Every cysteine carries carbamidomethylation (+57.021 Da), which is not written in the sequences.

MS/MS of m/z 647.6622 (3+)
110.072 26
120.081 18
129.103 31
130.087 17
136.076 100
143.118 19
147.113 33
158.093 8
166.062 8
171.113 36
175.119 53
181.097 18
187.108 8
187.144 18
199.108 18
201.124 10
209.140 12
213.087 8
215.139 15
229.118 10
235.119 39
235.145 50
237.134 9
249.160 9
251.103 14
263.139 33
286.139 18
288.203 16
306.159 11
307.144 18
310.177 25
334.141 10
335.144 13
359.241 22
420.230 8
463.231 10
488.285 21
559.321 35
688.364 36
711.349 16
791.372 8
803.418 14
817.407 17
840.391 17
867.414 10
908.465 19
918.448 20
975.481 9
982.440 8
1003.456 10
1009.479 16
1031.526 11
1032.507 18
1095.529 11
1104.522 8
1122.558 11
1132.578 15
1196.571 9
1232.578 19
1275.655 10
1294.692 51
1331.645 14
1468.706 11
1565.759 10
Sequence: VYLPHVEAGGTEEAEALR, probability 99%
Share of listed intensity explained: 50%
Neutral mass: 1939.965 Da
Fragment ions: H immonium = 110.072; Y immonium = 136.076; y1-NH3 = 158.093; y1 = 175.119; internal-VE-CO = 201.124; internal-HV-CO = 209.140; internal-VE = 229.118; internal-PH = 235.119; a2 = 235.145; internal-HV = 237.134; b2 = 263.139; y2 = 288.203; y3 = 359.241; internal-PHVE = 463.231; y4 = 488.285; y5 = 559.321; y6 = 688.364; y7 = 817.407; y8 = 918.448; y9 = 975.481; y10 = 1032.507; y12 = 1232.578; y13 = 1331.645; y14 = 1468.706; y15 = 1565.759

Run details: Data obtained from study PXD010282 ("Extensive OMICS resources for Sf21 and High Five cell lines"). Species in the dataset: Spodoptera frugiperda and Trichoplusia ni. Recorded for this sample: strain: Sf21; material: cells; extract: tryptic peptides, high pH reversed-phase prefractionated; method: MaxQuant Andromeda peak list, HCD FTMS. The enzyme used for digestion was trypsin. The software merged each recognised isotope cluster into one peak at charge 1.